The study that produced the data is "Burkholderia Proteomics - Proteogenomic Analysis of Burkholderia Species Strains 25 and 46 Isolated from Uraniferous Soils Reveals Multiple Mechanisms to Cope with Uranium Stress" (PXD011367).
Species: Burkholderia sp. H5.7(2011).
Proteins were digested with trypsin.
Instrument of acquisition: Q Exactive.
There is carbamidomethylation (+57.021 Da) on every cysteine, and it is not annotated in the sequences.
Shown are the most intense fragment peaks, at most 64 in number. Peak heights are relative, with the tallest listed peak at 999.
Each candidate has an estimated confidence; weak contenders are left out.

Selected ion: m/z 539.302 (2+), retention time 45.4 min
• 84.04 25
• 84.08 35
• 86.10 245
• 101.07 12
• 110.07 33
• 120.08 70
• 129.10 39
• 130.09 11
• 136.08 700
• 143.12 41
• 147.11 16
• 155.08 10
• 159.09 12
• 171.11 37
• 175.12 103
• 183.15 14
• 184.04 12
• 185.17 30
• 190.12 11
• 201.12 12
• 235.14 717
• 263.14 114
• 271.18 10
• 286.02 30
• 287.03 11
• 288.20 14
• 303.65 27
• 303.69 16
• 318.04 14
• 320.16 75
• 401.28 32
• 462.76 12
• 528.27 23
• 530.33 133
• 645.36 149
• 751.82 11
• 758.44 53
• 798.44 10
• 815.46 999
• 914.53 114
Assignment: YVGLDELLR (0.99)
Mods: none; Molecular formula: C49H80N12O15; Explained intensity: 89%; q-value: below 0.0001; Precursor neutral mass: 1076.589 Da; Order not fixed by the main ion series: none
Assignments:
• 84.04 25 <imm. E-H2O>
• 84.08 35 <n/a>
• 86.10 245 <imm. L/I>
• 101.07 12 <n/a>
• 110.07 33 <n/a>
• 120.08 70 <n/a>
• 129.10 39 <n/a>
• 130.09 11 <n/a>
• 136.08 700 <imm. Y>
• 143.12 41 <internal GL-CO>
• 147.11 16 <n/a>
• 155.08 10 <n/a>
• 159.09 12 <n/a>
• 171.11 37 <internal GL>
• 175.12 103 <y1>
• 183.15 14 <n/a>
• 184.04 12 <n/a>
• 185.17 30 <n/a>
• 190.12 11 <n/a>
• 201.12 12 <n/a>
• 235.14 717 <a2>
• 263.14 114 <b2>
• 271.18 10 <y2-NH3>
• 286.02 30 <n/a>
• 287.03 11 <n/a>
• 288.20 14 <y2>
• 303.65 27 <n/a>
• 303.69 16 <n/a>
• 318.04 14 <n/a>
• 320.16 75 <b3>
• 401.28 32 <y3>
• 462.76 12 <n/a>
• 528.27 23 <n/a>
• 530.33 133 <y4>
• 645.36 149 <y5>
• 751.82 11 <n/a>
• 758.44 53 <y6>
• 798.44 10 <y7-NH3>
• 815.46 999 <y7>
• 914.53 114 <y8>